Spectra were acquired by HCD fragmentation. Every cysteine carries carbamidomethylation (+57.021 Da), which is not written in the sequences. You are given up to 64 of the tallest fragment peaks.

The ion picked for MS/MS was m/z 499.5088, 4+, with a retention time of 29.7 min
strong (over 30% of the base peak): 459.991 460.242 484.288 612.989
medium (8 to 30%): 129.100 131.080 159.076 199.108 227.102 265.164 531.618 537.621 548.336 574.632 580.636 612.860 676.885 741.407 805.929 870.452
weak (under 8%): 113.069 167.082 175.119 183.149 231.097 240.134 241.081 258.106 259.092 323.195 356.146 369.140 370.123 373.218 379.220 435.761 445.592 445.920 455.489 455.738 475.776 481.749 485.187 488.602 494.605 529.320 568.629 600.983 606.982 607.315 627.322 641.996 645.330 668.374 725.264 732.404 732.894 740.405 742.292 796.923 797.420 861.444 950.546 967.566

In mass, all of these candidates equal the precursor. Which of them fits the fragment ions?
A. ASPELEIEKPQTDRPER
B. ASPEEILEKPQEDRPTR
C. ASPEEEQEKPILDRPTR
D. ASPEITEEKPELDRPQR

Pick C, ASPEEEQEKPILDRPTR.

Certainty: 99%
Identified fragments:
mz,ion
131.080,a2
159.076,b2
175.119,y1
199.108,internal-PT
227.102,internal-PE
231.097,internal-EE-CO
241.081,internal-EE-H2O
258.106,internal-EQ
259.092,internal-EE
265.164,y4^2+
323.195,y8^3+
356.146,internal-PEE
373.218,y3
379.220,y6^2+
435.761,y7^2+
459.991,y15^4+
460.242,y15^4+ isotope
475.776,y8-NH3^2+
481.749,y16^4+
484.288,y8^2+
485.187,internal-PEEE
494.605,y12^3+
529.320,y4
537.621,y13^3+
548.336,y9^2+
580.636,y14^3+
612.860,y10^2+
612.989,y15^3+
627.322,y5-NH3
641.996,y16^3+
668.374,y11-NH3^2+
676.885,y11^2+
732.404,y12-H2O^2+
732.894,y12-NH3^2+
740.405,y6-NH3
741.407,y12^2+
742.292,internal-PEEEQE
796.923,y13-H2O^2+
797.420,y13-NH3^2+
805.929,y13^2+
861.444,y14-H2O^2+
870.452,y14^2+
950.546,y8-NH3
967.566,y8